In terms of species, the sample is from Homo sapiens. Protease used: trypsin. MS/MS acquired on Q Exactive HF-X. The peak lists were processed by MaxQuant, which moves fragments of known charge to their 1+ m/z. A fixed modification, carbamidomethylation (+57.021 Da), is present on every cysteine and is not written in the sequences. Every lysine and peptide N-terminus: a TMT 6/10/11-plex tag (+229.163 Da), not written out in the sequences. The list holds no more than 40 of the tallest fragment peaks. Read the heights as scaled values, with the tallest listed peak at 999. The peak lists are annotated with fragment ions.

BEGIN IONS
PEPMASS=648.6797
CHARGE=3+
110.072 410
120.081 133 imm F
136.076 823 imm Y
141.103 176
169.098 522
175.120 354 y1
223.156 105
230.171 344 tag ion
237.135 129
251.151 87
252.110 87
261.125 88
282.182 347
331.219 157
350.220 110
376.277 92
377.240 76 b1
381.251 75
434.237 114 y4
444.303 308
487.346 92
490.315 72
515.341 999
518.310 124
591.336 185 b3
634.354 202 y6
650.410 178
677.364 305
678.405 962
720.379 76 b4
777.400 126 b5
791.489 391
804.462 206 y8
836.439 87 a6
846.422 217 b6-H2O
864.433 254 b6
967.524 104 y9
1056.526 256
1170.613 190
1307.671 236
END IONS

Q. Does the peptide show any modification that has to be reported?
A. None.

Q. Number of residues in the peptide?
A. 16 amino acid residues.

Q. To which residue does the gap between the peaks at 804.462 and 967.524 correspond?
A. The residue mass of tyrosine (Y) is 163.063, which matches the gap of 163.062.

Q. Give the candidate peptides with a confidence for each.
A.
1. FVDEGSLYGLSIATSR: 0.99

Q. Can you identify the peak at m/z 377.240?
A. m/z 377.240: b1, the first residue (F), charge 1+.

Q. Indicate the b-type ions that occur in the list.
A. b1, b3, b4, b5 and b6.